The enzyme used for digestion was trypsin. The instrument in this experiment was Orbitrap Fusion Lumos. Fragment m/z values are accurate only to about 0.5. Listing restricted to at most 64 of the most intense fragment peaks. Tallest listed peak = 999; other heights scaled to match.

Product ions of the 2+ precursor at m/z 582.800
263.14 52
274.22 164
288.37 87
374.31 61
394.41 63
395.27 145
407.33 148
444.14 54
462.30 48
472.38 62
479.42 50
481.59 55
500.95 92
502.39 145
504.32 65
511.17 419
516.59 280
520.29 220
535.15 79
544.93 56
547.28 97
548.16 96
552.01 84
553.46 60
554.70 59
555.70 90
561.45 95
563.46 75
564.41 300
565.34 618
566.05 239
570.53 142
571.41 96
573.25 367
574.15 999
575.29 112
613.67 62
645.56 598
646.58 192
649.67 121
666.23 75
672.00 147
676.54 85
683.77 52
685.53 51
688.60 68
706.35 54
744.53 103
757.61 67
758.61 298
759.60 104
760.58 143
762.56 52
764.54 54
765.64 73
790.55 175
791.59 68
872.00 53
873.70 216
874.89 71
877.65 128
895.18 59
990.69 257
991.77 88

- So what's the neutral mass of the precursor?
  1163.585 Da, from (m/z − 1.00728) × 2.

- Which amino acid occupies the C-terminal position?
  The residue is arginine (R).

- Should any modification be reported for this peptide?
  Modifications to report: none.

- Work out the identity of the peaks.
  parent-H2O 2+ 574.15
y5 645.56
y8 2+ 511.17
y6 758.61
y4 516.59
b9 990.69
b5 520.29
y7 873.70
y5 isotope 646.58
b3-H2O 274.22
b4 407.33
b5-H2O 502.39
b8 877.65
y6 isotope 759.60
b9 isotope 991.77
y2 288.37
y7 isotope 874.89
b7 764.54

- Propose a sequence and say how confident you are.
  1. GSFDLEDLLR (prob. 0.99)

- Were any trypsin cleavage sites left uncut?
  Missed cleavages: none.

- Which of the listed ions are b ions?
  b4, b5, b7, b8 and b9.

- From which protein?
  Protein kinase domain-containing protein (SELMODRAFT_270002, D8TBM2), residues 322 to 331; number of other genes with the same peptide: 1.